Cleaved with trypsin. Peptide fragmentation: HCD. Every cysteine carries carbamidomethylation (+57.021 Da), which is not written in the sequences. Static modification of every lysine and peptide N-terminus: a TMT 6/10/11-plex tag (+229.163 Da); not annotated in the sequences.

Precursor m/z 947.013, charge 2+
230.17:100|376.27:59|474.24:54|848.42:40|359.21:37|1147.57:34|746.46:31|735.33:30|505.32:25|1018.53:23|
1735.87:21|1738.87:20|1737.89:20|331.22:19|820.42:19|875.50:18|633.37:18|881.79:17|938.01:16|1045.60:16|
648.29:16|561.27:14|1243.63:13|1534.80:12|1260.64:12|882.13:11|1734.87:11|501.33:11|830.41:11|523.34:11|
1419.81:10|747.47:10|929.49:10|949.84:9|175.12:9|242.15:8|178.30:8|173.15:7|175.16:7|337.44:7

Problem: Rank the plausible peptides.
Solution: EDSSSLVAELQEK
Match probability: 99%

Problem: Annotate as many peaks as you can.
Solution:
  230.17 cleaved tag
  242.15 int(LQ)
  331.22 a1
  359.21 b1
  376.27 y1
  474.24 b2
  505.32 y2
  561.27 b3
  633.37 y3
  648.29 b4
  735.33 b5
  746.46 y4
  820.42 a6
  830.41 b6-H2O
  848.42 b6
  875.50 y5
  929.49 b7-H2O
  938.01 precursor-H2O²⁺
  1018.53 b8
  1045.60 y7
  1147.57 b9
  1260.64 b10
  1534.80 y12

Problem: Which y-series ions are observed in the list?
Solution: y1, y2, y3, y4, y5, y7 and y12.

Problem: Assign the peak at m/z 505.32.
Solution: m/z 505.32 is identified as y2, representing the last 2 residues (EK), charge 1+.

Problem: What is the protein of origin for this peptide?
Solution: RB1-inducible coiled-coil protein 1 (Rb1cc1, Q9ESK9, Mus musculus), residues 1278 to 1290.

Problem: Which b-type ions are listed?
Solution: b1, b2, b3, b4, b5, b6, b8, b9 and b10.